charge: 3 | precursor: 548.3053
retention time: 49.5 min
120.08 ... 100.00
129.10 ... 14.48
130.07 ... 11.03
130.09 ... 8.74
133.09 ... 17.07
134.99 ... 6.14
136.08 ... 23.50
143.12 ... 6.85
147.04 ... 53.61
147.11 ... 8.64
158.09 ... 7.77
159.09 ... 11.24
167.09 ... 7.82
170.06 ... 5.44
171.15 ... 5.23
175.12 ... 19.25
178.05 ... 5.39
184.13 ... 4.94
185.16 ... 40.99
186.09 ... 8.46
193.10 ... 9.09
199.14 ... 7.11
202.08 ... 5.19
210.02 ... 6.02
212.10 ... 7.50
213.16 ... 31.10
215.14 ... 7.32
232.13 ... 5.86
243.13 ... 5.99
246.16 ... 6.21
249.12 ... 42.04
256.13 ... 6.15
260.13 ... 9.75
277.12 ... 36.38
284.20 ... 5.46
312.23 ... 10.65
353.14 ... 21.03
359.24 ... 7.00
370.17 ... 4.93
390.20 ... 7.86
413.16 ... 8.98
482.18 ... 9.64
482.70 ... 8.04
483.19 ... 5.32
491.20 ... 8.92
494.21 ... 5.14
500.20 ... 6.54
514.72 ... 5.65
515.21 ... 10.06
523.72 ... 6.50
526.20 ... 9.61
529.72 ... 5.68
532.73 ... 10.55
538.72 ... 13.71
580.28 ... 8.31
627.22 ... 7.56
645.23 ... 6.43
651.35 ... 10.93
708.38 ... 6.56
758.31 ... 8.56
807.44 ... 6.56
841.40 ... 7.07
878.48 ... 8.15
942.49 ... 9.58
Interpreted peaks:
mz,ion
147.11,y1
942.49,y8
277.12,b2
390.20,b3
129.10,y1-H2O
130.09,y1-NH3
708.38,y6-CH4SO
807.44,y7-CH4SO
878.48,y8-CH4SO
249.12,a2
284.20,VIA internal
312.23,LVV internal
120.08,imm(F)
Best match: FELVVIAVNHNIM[Oxidation]K, probability 0.25
Neutral mass: 1641.894 Da

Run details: The biological material was derived from Megalocytivirus sp. Conditions of this sample: strain: FD201807; material: purified virions; genome: OQ475017. Enzyme: trypsin. MS2 spectra: HCD, acquired on Q Exactive HF.